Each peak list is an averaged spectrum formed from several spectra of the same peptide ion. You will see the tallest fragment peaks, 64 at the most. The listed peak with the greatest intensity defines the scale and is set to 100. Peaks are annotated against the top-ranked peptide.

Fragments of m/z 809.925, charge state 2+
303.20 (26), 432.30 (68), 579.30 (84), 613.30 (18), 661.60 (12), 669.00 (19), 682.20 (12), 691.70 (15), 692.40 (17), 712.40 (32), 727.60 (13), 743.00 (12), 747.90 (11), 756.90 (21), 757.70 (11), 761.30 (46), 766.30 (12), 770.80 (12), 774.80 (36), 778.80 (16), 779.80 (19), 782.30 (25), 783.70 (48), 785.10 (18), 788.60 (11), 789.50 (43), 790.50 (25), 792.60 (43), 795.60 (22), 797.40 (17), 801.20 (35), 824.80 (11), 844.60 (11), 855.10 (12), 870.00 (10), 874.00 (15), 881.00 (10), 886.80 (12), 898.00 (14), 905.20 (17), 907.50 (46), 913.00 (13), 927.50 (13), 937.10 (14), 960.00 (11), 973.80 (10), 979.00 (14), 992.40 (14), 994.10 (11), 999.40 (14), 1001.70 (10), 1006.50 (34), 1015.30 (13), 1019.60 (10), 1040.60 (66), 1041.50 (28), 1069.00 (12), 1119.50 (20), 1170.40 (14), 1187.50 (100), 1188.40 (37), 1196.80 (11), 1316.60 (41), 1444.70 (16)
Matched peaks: 303.20 is y2, 432.30 is y3, 579.30 is y4, 692.40 is y5, 907.50 is y7, 1006.50 is y8, 1119.50 is y9, 613.30 is b6, 712.40 is b7, 927.50 is b9, 1040.60 is b10, 1187.50 is b11, 1316.60 is b12, 1444.70 is b13, 801.20 is precursor-H2O^2, 1041.50 is b10+i, 1188.40 is b11+i
Best match: DAALEIVTNIFEQR, probability 0.99
Formula: C71H115N19O24
Protein match: Transcription factor tau subunit sfc4 (sfc4, O74458)
Position in protein: 517-530
Residues the ladder does not order: D1-E5, T8-N9

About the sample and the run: The sample comes from Schizosaccharomyces pombe. These are CID spectra. The fragment scans are low resolution (about ±0.5 m/z).